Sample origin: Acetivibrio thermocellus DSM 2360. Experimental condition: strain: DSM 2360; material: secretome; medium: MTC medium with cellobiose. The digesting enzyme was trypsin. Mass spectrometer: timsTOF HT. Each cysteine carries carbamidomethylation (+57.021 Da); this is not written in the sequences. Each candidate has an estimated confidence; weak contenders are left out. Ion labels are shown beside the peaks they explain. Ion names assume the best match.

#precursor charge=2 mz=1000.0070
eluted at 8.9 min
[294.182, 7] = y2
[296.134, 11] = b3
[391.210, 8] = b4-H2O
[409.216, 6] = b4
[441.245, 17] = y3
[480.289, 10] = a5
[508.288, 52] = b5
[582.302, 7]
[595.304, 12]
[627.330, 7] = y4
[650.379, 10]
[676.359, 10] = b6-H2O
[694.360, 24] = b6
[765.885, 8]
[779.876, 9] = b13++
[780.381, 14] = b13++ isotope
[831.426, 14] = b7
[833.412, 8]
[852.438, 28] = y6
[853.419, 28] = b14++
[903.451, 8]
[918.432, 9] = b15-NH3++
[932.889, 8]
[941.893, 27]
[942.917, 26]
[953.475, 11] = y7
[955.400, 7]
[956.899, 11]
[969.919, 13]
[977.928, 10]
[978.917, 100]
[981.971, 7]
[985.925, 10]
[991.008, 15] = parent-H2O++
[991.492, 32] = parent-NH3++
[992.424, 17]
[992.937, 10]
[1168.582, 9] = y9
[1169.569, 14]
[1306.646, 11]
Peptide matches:
1. GHTLVWHSQTPQWFFK - very strong
Modified residues: none | Formula: C97H131N25O22 | Calculated monoisotopic mass: 1997.9901 Da | Organism: Acetivibrio thermocellus | Measured neutral mass: 1997.999 Da | Residues whose order the peaks leave open: G1-T3, S8-Q9, P11-Q12, F15-K16